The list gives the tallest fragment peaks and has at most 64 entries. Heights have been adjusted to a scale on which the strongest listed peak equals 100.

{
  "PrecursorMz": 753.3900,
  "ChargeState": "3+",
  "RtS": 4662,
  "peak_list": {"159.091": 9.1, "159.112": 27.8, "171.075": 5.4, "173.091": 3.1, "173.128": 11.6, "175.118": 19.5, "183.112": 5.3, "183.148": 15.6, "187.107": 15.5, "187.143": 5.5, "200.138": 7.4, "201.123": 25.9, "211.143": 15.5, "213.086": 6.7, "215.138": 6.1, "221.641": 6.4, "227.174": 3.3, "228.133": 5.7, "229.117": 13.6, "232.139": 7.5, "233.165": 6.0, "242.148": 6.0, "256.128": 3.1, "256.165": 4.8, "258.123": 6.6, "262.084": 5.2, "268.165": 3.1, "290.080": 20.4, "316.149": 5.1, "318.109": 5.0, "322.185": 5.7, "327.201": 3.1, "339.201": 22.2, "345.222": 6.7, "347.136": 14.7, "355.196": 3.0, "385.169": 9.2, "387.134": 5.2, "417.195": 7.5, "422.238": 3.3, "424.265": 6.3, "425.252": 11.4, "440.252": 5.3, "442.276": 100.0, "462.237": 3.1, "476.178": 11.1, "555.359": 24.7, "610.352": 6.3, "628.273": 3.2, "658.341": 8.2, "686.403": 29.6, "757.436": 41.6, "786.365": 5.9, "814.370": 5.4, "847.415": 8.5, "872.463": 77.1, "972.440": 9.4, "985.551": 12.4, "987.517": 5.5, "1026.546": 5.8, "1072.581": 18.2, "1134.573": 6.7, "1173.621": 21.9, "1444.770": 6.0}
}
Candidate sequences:
* SVC[+57.0215]EPLQTGITSIDAMIPIGR [near certain]
Molecular formula: C96H164N26O32S2
Calculated mass: 2257.1446 Da
Error: +1.6 ppm
Matched intensity: 83%
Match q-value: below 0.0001
Source protein: ATP synthase subunit alpha, chloroplastic (atpA, A0T0F1)
Protein positions: 142-162
Order not shown by the fragments: S1-V2, P5-Q7, T8-G9
Assignments: a2 at 159.112 | internal-SI-CO at 173.128 | y1 at 175.118 | internal-SI-H2O at 183.112 | internal-PL-CO at 183.148 | b2 at 187.107 | internal-IT-CO at 187.143 | internal-SI at 201.123 | internal-PL at 211.143 | internal-IT at 215.138 | y4 2+ at 221.641 | internal-ID at 229.117 | y2 at 232.139 | internal-LQ at 242.148 | internal-C[+57.0215]E-CO at 262.084 | internal-PIG at 268.165 | internal-C[+57.0215]E at 290.080 | internal-SID at 316.149 | internal-DAM at 318.109 | internal-PLQ at 339.201 | y3 at 345.222 | b3 at 347.136 | internal-C[+57.0215]EP at 387.134 | internal-TSID at 417.195 | y4-H2O at 424.265 | y4-NH3 at 425.252 | internal-PLQT at 440.252 | y4 at 442.276 | b4 at 476.178 | y5 at 555.359 | internal-PLQTGI at 610.352 | y6 at 686.403 | y7 at 757.436 | b7 at 814.370 | y8 at 872.463 | b9 at 972.440 | y9 at 985.551 | y10 at 1072.581 | y11 at 1173.621 | y14 at 1444.770

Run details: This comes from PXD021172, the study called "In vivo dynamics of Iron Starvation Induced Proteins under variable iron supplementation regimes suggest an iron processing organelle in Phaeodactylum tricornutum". Species sampled: Phaeodactylum tricornutum. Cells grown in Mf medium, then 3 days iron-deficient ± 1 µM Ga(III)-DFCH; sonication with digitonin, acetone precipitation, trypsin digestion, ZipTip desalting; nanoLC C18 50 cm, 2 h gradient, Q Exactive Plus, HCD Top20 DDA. Sample conditions: material: cells. enzyme=trypsin. Spectrometer: Q Exactive Plus.